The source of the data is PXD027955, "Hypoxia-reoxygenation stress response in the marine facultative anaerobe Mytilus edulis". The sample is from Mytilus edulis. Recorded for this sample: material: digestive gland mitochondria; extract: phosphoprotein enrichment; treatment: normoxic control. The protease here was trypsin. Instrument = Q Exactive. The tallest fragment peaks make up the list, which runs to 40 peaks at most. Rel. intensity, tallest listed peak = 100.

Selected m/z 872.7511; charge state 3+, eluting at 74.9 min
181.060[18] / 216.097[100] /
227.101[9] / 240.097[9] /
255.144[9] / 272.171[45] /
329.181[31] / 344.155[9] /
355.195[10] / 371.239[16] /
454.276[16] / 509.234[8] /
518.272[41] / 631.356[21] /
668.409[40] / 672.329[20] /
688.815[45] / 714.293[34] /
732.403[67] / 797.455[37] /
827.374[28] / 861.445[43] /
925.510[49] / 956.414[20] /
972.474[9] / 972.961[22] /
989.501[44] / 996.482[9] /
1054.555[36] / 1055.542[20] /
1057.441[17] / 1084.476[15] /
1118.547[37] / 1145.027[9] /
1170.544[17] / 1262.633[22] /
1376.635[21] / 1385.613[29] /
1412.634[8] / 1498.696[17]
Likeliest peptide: SQLSQQPEKEDDIEQETIM(+15.99)VPR
Confidence: near certain, 99%
Formula: C108H178N30O43S
Mass error: -2.7 ppm
Intensity explained: 71%
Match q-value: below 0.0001
Protein match: Large ribosomal subunit protein bL19m (MEDL_9361, A0A8S3QL13)
Position in protein: 44-65
Species: Mytilus edulis
Order not fixed by the main ion series: S1-Q2, S4-Q6, P7-D12, P21-R22
Assignments: y2+ (272.171), y3+ (371.239), y4+ (518.272), y5+ (631.356), y6+ (732.403), y7+ (861.445), y8+ (989.501), y9+ (1118.547), y16++ (972.961), b2+ (216.097), b3+ (329.181), b6+ (672.329), b12+ (1385.613), b13+ (1498.696), y2-NH3+ (255.144), y4-CH4SO+ (454.276), y6-CH4SO+ (668.409), y8-CH4SO+ (925.510), y8-NH3+ (972.474), y9-CH4SO+ (1054.555), internal PE (227.101), internal SQQ (344.155), internal PEK (355.195), internal PEKEDD (714.293)